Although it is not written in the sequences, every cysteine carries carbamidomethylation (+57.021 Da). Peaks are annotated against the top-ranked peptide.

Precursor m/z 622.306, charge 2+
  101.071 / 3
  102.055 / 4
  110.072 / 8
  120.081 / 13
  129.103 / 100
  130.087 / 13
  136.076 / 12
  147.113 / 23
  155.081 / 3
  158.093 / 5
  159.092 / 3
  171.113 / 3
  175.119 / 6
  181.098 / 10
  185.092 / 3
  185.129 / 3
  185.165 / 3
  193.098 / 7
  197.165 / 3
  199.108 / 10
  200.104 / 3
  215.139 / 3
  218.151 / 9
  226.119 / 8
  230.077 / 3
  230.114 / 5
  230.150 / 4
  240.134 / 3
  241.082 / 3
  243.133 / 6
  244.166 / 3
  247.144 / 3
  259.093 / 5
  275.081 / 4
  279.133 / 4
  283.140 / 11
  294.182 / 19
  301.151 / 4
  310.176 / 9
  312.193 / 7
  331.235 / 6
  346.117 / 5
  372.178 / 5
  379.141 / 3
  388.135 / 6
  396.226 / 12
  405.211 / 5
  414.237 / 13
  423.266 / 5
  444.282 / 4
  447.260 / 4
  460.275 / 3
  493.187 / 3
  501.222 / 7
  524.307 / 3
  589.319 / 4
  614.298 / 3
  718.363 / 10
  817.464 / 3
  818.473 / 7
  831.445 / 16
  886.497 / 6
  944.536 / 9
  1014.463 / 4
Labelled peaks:
147.11: y1
294.18: y2
1014.46: y8
230.15: b2
129.10: y1-H2O
130.09: y1-NH3
405.21: y3-H2O
279.13: b5-H2O++
102.06: immonium E
120.08: immonium F
Rank 1: TKNCAFVEFK - fairly confident, 90%
Mods: only the fixed ones; Formula: C56H86N14O16S; Theoretical neutral mass: 1242.6067 Da; Intensity explained: 38%; Backbone bonds with an ion: 3 of 9; Source protein: NTF2 and RRM domain-containing protein (NCU07574, Q7S118); Protein positions: 426-435; Organism: Neurospora crassa

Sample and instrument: Sample from Neurospora crassa. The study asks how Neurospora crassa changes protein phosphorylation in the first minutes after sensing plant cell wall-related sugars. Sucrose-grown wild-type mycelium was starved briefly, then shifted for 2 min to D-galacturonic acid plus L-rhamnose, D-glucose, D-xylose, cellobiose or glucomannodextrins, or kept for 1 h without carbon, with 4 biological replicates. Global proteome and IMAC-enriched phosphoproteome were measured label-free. Conditions of this sample: strain: FGSC 2489; genotype: wild type; medium: Vogel's salts, pre-grown on 2% sucrose; treatment: D-galacturonic acid + L-rhamnose; dose: 1 mM each; time: 2 minute. Peptides were produced with trypsin as the protease. Acquired on Q Exactive.